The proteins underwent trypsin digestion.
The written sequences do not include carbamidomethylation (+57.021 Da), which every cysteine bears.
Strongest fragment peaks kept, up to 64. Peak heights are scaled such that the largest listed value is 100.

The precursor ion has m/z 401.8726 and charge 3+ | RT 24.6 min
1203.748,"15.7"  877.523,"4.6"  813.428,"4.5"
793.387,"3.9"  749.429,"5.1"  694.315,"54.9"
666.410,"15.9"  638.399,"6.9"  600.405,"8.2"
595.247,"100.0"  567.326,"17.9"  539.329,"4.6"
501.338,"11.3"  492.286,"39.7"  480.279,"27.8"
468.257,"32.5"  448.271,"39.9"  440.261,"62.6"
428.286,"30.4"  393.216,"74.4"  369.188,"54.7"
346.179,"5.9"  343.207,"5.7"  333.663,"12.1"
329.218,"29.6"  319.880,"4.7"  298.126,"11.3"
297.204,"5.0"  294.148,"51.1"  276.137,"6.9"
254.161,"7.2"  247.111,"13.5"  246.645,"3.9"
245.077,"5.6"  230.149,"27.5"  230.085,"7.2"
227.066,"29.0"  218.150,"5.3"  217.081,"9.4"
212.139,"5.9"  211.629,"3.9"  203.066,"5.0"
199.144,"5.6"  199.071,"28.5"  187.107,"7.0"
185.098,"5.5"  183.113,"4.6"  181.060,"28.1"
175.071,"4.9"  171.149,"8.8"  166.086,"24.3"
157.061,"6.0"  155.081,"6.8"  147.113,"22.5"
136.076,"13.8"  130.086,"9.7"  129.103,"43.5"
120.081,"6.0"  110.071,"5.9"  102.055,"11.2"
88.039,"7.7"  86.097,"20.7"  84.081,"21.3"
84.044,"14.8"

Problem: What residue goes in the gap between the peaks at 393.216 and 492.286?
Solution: The match is valine (V): gap 99.070, residue mass 99.068.

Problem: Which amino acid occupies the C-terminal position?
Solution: Lysine, written K.

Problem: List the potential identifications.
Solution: EDPRDVVVM(ox)K
Estimated confidence: confident, 99%

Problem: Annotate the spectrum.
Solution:
- 147.113: y1
- 294.148: y2
- 393.216: y3
- 492.286: y4
- 246.645: y4^2+
- 245.077: b2
- 129.103: y1-H2O
- 130.086: y1-NH3
- 230.149: y2-CH4SO
- 276.137: y2-H2O
- 329.218: y3-CH4SO
- 428.286: y4-CH4SO
- 227.066: b2-H2O
- 595.247: b5-H2O
- 298.126: b5-H2O^2+
- 694.315: b6-H2O
- 793.387: b7-H2O
- 102.055: a1
- 217.081: a2
- 346.179: VVM(ox) internal
- 369.188: DPR internal
- 468.257: PRDV internal
- 567.326: PRDVV internal
- 84.044: imm. E-H2O
- 84.081: imm. K-NH3
- 88.039: imm. D

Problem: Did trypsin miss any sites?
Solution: Uncut after R4; total 1.

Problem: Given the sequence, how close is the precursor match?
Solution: m/z calculated: 401.8728. Resulting error: -0.5 ppm.

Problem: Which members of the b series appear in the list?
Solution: b2.